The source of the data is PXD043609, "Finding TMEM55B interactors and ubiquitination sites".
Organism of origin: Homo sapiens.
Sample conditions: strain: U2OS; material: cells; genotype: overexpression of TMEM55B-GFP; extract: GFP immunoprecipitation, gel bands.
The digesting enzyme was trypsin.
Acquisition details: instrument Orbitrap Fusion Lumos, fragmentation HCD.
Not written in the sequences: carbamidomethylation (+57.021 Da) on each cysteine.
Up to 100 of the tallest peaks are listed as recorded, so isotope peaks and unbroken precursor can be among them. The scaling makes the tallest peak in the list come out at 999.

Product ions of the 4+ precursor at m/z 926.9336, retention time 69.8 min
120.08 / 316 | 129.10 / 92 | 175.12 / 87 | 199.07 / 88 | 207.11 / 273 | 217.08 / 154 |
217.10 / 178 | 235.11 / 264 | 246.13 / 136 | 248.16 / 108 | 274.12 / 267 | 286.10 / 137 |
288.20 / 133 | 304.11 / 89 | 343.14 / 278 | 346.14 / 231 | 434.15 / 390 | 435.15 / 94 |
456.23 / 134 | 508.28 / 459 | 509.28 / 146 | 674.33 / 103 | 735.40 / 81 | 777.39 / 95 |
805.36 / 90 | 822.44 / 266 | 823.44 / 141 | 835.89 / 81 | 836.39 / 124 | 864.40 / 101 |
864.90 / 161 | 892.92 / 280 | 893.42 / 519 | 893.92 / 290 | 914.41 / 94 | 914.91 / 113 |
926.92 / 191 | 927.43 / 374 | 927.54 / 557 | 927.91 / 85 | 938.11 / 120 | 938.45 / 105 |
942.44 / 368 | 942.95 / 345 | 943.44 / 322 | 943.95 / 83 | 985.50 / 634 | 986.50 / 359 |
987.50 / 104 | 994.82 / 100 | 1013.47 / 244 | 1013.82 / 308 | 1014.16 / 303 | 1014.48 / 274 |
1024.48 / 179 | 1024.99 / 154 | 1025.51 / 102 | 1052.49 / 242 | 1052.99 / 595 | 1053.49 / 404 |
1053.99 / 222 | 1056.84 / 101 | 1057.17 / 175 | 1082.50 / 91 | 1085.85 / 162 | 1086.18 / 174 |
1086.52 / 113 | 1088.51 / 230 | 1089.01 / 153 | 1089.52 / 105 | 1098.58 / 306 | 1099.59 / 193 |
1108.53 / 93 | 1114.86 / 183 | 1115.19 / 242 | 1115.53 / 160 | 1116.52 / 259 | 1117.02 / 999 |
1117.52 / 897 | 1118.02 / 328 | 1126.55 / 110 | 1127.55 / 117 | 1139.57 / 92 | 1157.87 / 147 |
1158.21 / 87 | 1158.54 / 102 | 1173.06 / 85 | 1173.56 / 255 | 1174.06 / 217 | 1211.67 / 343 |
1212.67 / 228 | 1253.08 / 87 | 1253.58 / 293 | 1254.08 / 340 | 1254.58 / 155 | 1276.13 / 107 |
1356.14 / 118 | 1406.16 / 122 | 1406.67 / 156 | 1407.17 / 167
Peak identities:
120.08 → immonium F
129.10 → y1-H2O+
207.11 → a2+
217.10 → b2-H2O+
235.11 → b2+
246.13 → y4-NH3++
248.16 → y2+
286.10 → int SES-H2O
304.11 → int SES
346.14 → b3-H2O+
434.15 → int CSW
435.15 → int CSW M+1
508.28 → y4+
509.28 → y4+ M+1
735.40 → y6+
822.44 → y7+
823.44 → y7+ M+1
985.50 → y8+
986.50 → y8+ M+1
987.50 → y8+ M+2
1098.58 → y9+
1099.59 → y9+ M+1
1211.67 → y10+
1212.67 → y10+ M+1
1406.16 → y23++
1406.67 → y23++ M+1
1407.17 → y23++ M+2
Top candidate: FSESSEGGITCSWVEHQDDDKVLIYSVQPYTK, confident, 99%
PTMs: only the fixed ones
Precursor error: +1.7 ppm
Matched intensity: 28%
Bonds covered: 9 of 31
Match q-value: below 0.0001
Protein: Signal transducer and activator of transcription 2 (STAT2, P52630)
Residues: 602-633
Neutral mass: 3703.705 Da
Stretches of unproven order: F1-S2, E3-I9, T10-V22, V27-Q28, P29-Y30, T31-K32